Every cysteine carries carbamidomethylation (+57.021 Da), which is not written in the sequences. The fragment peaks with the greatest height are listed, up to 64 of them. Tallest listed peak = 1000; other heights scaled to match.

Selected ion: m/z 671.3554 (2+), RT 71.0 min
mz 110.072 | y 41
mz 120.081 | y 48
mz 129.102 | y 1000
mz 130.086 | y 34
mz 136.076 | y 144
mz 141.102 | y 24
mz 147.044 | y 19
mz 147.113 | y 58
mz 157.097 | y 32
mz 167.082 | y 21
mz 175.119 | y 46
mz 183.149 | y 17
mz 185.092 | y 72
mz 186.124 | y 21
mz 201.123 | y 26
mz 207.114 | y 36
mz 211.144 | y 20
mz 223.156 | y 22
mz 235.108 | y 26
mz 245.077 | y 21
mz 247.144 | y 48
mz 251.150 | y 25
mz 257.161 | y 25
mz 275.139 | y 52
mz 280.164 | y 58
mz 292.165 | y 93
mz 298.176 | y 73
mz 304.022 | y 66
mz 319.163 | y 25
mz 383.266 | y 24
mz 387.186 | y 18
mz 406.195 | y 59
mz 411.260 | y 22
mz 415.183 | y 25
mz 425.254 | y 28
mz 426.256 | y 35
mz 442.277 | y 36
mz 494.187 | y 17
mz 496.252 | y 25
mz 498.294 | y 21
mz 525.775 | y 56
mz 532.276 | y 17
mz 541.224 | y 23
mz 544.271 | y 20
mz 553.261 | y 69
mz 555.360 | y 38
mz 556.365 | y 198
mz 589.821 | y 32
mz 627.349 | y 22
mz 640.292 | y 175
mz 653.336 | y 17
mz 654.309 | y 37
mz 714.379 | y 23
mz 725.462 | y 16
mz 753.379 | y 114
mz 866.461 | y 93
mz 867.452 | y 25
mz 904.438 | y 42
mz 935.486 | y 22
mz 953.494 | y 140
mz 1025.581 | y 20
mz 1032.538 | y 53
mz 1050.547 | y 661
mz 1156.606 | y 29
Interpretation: YKPSLLSFSGDK - 0.99
Mods: none
Calculated monoisotopic mass: 1340.6976 Da
Precursor mass error: -1.0 ppm
Matched intensity: 75%
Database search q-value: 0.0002
Source protein: L-seryl-tRNA(Sec) selenium transferase (selA, A0AAI8MKB4)
Observed mass: 1340.696 Da
Peak identities:
- 129.102: y1-H2O
- 1050.547: y10
- 640.292: y6
- 136.076: imm. Y
- 953.494: y9
- 753.379: y7
- 292.165: b2
- 866.461: y8
- 298.176: int PSL
- 185.092: int PS
- 553.261: y5
- 406.195: y4
- 147.113: y1
- 280.164: int PSL-H2O
- 525.775: y10^2
- 1032.538: y10-H2O
- 275.139: b2-NH3
- 120.081: imm. F
- 207.114: int SF-CO
- 130.086: y1-NH3
- 157.097: int PS-CO
- 589.821: y11^2
- 235.108: int SF
- 201.123: int SL
- 319.163: y3
- 411.260: int PSLL
- 935.486: y9-H2O
- 498.294: int PSLLS
- 167.082: int PS-H2O
- 532.276: b10-NH3^2

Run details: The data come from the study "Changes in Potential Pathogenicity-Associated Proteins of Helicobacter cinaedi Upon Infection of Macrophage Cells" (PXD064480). The analysed material came from Helicobacter cinaedi CCUG 18818 = ATCC BAA-847. Conditions of this sample: strain: ATCC BAA-847. Digestion of the proteins employed trypsin. Mass spectrometer used: Q Exactive HF.